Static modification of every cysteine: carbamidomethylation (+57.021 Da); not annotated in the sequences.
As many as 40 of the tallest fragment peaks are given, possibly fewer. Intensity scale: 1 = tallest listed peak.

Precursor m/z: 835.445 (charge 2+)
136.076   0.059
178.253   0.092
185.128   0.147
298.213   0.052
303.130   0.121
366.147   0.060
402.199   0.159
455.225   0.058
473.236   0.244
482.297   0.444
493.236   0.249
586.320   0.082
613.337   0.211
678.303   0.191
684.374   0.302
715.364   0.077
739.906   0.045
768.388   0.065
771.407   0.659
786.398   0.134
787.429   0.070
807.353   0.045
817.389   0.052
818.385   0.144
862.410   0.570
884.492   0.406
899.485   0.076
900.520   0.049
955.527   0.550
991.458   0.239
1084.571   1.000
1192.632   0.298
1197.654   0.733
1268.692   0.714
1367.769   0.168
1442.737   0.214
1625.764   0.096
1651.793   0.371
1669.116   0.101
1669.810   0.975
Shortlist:
#1 SSQVAIEALSAMPTVR[Label:13C(6)15N(4)]: near certain, 99%
PTMs: a heavy SILAC label on R16
Molecular formula: C64[13C]6H122N16[15N]4O24S
Calculated mass: 1668.8744 Da
Explained intensity: 62%
Measured neutral mass: 1668.875 Da
Stretches of unproven order: S1-Q3, P13-V15
Peaks accounted for:
m/z 185.128: y1
m/z 303.130: b3
m/z 402.199: b4
m/z 455.225: b5-H2O
m/z 473.236: b5
m/z 482.297: y4
m/z 586.320: b6
m/z 613.337: y5
m/z 684.374: y6
m/z 715.364: b7
m/z 739.906: y14-NH3^2
m/z 768.388: b8-H2O
m/z 771.407: y7
m/z 786.398: b8
m/z 884.492: y8
m/z 899.485: b9
m/z 955.527: y9
m/z 1084.571: y10
m/z 1197.654: y11
m/z 1268.692: y12
m/z 1367.769: y13

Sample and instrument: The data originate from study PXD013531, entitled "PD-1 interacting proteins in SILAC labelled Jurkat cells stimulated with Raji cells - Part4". Source organism: Homo sapiens. Experimental condition: strain: Jurkat T cells with heavy-labelled Raji B cells; material: PD-1-OST affinity-purified complexes from cell lysate; extract: Strep-Tactin affinity purification. Digestion protease: trypsin. Acquired on Orbitrap Fusion Lumos. Fragment peaks have been charge-reduced to 1+ wherever their charge could be determined.